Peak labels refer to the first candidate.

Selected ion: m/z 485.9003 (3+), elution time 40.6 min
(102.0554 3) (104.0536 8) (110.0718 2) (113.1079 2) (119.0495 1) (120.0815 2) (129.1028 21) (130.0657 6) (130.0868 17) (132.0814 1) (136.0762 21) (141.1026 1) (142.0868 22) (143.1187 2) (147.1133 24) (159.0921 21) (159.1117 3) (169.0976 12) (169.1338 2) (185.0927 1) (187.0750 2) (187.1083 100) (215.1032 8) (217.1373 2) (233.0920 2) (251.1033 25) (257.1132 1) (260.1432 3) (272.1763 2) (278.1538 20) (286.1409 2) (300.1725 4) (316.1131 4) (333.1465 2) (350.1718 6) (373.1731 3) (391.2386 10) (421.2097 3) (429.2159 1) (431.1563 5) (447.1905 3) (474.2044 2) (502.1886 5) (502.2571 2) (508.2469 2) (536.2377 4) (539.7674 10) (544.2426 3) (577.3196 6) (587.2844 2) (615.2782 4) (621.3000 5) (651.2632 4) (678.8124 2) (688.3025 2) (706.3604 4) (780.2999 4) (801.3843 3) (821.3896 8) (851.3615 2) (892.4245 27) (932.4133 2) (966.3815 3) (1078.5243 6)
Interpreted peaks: 102.0554 E immonium | 104.0536 M immonium | 129.1028 y1-H2O | 130.0868 y1-NH3 | 136.0762 Y immonium | 147.1133 y1 | 159.0921 W immonium | 187.1083 a2 | 215.1032 b2 | 260.1432 y2-H2O | 272.1763 internal WL-CO | 278.1538 y2 | 300.1725 internal WL | 316.1131 internal ADE | 350.1718 a3 | 373.1731 internal K(+58.01)AD | 391.2386 y3 | 421.2097 internal YK(+58.01)A | 429.2159 internal EWL | 431.1563 internal DEW | 536.2377 internal DYK(+58.01)A | 539.7674 y8 2+ | 544.2426 internal DEWL | 577.3196 y4 | 621.3000 y9 2+ | 678.8124 y10 2+ | 706.3604 y5 | 821.3896 y6 | 892.4245 y7 | 1078.5243 y8
Peptide: VDYK(+58.01)ADEWLMK [75%] or something else [25%]
Observed mass: 1454.679 Da

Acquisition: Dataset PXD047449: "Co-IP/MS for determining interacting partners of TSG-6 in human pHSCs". Species sampled: Homo sapiens. Recorded for this sample: material: primary hepatic stellate cells; treatment: vehicle (PBS); time: 1 h; extract: anti-His tag co-immunoprecipitation. The digestion used trypsin. Data were collected with HCD fragmentation on Orbitrap Fusion.